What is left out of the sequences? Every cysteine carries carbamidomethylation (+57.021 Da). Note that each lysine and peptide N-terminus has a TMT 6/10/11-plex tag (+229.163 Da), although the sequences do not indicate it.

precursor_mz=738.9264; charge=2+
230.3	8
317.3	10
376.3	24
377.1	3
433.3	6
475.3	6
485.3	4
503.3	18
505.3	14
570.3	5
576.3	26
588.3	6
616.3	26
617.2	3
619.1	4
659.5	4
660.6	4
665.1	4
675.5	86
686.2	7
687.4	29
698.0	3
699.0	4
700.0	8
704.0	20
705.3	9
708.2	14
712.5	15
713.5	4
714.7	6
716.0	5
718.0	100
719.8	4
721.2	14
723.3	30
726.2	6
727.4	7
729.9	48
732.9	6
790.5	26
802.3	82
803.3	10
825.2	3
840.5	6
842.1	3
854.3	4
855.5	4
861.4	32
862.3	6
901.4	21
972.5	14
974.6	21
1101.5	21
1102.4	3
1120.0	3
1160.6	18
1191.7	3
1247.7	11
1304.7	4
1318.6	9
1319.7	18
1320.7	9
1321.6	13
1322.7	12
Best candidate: SWLADVAEK
ID confidence: 0.99
Formula: C62[13C]8H111N13[15N]2O19
Precursor mass error: -0.5 ppm
Bonds covered: 8 of 8
Protein match: Telomere length regulation protein TEL2 homolog (Telo2, Q9DC40)
Protein positions: 800-808
Order taken from the database: none
Peak labels: 317.3 (b1), 376.3 (y1), 377.1 (y1 isotope), 475.3 (a2), 485.3 (b2-H2O), 503.3 (b2), 505.3 (y2), 576.3 (y3), 588.3 (a3), 616.3 (b3), 617.2 (b3 isotope), 659.5 (a4), 675.5 (y4), 687.4 (b4), 729.9 (p-H2O++), 790.5 (y5), 802.3 (b5), 803.3 (b5 isotope), 861.4 (y6), 862.3 (y6 isotope), 901.4 (b6), 972.5 (b7), 974.6 (y7), 1101.5 (b8), 1102.4 (b8 isotope), 1160.6 (y8)

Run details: Species sampled: Mus musculus. Protein digestion was performed with trypsin. Fragmentation method: CID. Expect fragment mass errors of up to 0.5 m/z.